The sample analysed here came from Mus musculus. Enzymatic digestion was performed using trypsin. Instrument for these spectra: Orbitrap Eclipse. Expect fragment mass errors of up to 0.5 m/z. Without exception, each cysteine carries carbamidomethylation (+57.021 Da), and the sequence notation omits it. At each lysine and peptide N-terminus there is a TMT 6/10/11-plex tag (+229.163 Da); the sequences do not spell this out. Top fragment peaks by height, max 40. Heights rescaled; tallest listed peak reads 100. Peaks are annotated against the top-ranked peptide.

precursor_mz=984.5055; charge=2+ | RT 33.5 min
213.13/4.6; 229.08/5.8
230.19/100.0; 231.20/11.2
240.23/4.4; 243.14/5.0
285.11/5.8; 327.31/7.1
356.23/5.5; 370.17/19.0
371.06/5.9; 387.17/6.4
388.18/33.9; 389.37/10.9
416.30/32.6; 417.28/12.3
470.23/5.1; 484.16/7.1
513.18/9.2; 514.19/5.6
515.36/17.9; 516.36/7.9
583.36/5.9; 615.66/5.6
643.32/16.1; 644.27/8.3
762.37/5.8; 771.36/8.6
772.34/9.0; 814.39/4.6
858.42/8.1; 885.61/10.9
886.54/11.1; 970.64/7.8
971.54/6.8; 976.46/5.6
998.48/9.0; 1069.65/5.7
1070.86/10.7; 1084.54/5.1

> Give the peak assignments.
370.17 -> y3-NH3, 371.06 -> y3-NH3 13C, 387.17 -> y3, 388.18 -> a1, 416.30 -> b1, 417.28 -> b1 13C, 484.16 -> y4-NH3, 515.36 -> b2, 516.36 -> b2 13C, 643.32 -> b3, 644.27 -> b3 13C, 762.37 -> y7, 771.36 -> b4, 885.61 -> b5, 998.48 -> b6, 1069.65 -> b7

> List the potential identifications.
WVQQNIAHFGGNPDR - high, 99%